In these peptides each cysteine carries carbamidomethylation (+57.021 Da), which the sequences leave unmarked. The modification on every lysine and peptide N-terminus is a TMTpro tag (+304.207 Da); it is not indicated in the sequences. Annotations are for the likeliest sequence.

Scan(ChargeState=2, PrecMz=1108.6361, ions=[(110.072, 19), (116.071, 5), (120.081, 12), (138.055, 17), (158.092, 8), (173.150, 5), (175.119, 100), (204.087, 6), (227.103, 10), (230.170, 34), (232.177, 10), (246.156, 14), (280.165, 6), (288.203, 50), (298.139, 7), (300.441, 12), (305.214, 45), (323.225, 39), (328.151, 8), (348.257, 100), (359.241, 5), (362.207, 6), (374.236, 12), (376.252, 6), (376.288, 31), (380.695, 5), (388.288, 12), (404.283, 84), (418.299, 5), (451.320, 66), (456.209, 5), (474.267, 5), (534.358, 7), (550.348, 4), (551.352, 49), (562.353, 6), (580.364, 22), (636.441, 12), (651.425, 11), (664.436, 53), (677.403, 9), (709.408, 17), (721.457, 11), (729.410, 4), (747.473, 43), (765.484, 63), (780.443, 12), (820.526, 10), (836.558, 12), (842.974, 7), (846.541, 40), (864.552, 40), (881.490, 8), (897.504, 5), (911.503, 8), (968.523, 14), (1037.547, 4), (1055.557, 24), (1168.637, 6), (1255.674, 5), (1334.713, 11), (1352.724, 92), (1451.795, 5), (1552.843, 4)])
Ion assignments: 120.081 (immonium F), 305.214 (whole tag), 362.207 (int FLT), 376.288 (a1), 404.283 (b1), 451.320 (y1), 551.352 (b2), 562.353 (y2-H2O), 580.364 (y2), 636.441 (a3), 664.436 (b3), 709.408 (y3), 747.473 (b4-H2O), 765.484 (b4), 780.443 (y4), 836.558 (a5), 846.541 (b5-H2O), 864.552 (b5), 881.490 (y5), 968.523 (y6), 1037.547 (y7-H2O), 1055.557 (y7), 1168.637 (y8), 1255.674 (y9), 1334.713 (y10-H2O), 1352.724 (y10), 1451.795 (y11), 1552.843 (y12)
Top hit: VFLTVPSLSSTAEEK - 99%
Molecular formula: C88[13C]14H168N18[15N]4O31
Mass error: -0.9 ppm
Precursor neutral mass: 2215.258 Da

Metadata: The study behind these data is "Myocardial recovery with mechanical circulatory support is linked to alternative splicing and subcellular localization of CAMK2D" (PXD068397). The sample was sourced from Homo sapiens. Protease for the digest: trypsin. Spectra were acquired on Q Exactive HF-X. Fragment m/z values are singly charged equivalents where a charge could be assigned, and as recorded otherwise.